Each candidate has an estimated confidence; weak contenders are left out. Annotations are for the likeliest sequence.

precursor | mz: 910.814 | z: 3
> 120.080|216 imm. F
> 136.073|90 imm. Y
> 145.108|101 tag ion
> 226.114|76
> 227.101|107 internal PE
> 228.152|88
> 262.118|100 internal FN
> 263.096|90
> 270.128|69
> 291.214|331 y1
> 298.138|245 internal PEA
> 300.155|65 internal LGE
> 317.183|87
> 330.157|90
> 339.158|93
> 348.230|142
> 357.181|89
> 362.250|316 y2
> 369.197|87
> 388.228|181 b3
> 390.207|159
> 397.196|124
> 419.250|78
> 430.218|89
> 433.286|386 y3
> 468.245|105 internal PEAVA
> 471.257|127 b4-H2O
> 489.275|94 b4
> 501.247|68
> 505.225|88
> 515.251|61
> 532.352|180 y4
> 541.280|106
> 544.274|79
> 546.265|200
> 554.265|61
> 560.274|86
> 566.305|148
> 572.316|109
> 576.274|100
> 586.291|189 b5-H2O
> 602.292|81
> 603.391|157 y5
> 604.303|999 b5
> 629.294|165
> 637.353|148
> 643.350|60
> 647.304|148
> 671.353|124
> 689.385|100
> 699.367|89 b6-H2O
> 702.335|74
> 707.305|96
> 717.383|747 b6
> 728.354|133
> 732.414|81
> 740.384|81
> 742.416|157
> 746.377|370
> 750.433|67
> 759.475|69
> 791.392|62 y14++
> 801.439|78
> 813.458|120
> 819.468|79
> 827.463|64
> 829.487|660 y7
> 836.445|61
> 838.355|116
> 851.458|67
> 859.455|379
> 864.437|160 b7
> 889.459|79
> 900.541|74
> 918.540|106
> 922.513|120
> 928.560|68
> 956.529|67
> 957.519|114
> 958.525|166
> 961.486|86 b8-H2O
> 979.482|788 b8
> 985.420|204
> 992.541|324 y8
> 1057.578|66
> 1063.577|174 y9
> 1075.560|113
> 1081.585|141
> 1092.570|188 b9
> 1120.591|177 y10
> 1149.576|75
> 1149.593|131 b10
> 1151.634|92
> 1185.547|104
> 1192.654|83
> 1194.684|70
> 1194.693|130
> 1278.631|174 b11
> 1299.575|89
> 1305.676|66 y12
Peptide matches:
  [+144.1021]-ATATDIFDLGEFNAGAYPEAVAAK[+144.1021]: 90%
Modified residues: an iTRAQ 4-plex tag on the N-terminus and an iTRAQ 4-plex tag on K24
Elemental formula: C118[13C]6H188N28[15N]2O39
Monoisotopic mass: 2729.3792 Da
Matched intensity: 52%
Backbone bonds with an ion: 19 of 23
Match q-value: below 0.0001
Measured neutral mass: 2729.420 Da

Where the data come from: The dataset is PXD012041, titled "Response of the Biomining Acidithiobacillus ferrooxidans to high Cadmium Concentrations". The sample material stems from Acidithiobacillus ferrooxidans ATCC 53993. Sample details: strain: ATCC 53993; material: cells; itraq mix: control (114), adapted to 100 mM CdSO4 (115), 60 min shock in 75 mM CdSO4 (116). The proteins underwent trypsin digestion. The experiment used TripleTOF 5600 as its mass spectrometer.